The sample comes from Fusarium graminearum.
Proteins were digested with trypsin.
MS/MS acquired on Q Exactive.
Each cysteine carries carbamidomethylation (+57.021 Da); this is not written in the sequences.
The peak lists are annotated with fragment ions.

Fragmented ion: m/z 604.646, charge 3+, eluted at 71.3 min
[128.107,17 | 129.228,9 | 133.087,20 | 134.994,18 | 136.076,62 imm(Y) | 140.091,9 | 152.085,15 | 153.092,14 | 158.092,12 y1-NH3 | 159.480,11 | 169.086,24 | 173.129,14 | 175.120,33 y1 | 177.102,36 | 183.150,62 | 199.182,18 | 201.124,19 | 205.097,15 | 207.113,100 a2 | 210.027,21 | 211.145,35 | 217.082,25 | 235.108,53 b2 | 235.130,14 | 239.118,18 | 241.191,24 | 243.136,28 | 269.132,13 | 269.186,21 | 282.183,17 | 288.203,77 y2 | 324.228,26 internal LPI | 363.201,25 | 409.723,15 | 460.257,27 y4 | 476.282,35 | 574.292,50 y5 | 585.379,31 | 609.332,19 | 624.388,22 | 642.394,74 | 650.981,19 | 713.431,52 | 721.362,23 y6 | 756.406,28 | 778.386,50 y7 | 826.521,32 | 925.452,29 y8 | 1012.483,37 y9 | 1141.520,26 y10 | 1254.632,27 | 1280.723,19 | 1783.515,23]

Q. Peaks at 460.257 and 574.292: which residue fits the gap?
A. The separation is 114.035, consistent with asparagine (N) at residue mass 114.043.

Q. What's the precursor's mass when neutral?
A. 1810.916 Da, found by subtracting 1.00728 from the m/z and multiplying the difference by 3.

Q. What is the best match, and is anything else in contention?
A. AYLPILESFGFNGDLR (0.90)

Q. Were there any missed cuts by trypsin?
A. None present.

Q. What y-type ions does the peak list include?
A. y1, y2, y4, y5, y6, y7, y8, y9 and y10.

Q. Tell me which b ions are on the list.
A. b2.